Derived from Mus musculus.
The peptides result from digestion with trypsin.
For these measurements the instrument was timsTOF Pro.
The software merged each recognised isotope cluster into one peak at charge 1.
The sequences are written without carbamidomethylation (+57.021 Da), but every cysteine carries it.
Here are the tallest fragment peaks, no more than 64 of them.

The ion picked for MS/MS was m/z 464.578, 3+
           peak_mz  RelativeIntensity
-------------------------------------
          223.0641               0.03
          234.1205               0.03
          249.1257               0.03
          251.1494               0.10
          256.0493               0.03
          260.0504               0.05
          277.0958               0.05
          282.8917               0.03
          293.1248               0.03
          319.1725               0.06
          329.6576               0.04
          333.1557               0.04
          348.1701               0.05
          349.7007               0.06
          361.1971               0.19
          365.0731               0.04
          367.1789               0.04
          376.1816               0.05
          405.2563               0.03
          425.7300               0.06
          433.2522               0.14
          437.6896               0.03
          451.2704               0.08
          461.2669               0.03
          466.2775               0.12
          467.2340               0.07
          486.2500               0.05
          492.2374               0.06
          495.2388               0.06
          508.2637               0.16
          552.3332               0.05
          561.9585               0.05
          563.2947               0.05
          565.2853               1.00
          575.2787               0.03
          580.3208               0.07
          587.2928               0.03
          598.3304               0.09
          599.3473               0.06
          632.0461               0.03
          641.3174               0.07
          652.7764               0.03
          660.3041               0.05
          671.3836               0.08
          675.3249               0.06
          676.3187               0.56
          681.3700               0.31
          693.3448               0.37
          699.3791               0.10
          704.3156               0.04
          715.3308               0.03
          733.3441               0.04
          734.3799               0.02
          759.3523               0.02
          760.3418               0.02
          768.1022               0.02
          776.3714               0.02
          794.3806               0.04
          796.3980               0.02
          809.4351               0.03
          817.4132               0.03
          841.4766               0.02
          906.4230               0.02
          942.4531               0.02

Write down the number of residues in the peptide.
Peptide length = 11 residues.

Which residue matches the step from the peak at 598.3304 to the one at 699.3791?
The spacing comes out at 101.0487. That corresponds to threonine (T), residue mass 101.0477.

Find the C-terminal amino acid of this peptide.
Arginine (R).

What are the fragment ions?
361.20	y2
508.26	y3
565.29	y4
693.34	y5
251.15	b2
598.33	b5
699.38	b6
676.32	y5-NH3
433.25	b4-H2O
580.32	b5-H2O
681.37	b6-H2O
671.38	a6
333.16	int(QGF)

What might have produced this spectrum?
{"LHLSFTQGFWR": "confident"}

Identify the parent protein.
GPI-anchor transamidase component PIGT (Pigt, Q8BXQ2), residues 89 to 99.

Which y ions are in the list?
y2, y3, y4 and y5.

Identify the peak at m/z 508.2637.
The m/z 508.2637 peak is y3, meaning the last 3 residues (FWR), charge 1+.

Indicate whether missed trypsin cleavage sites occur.
No, none.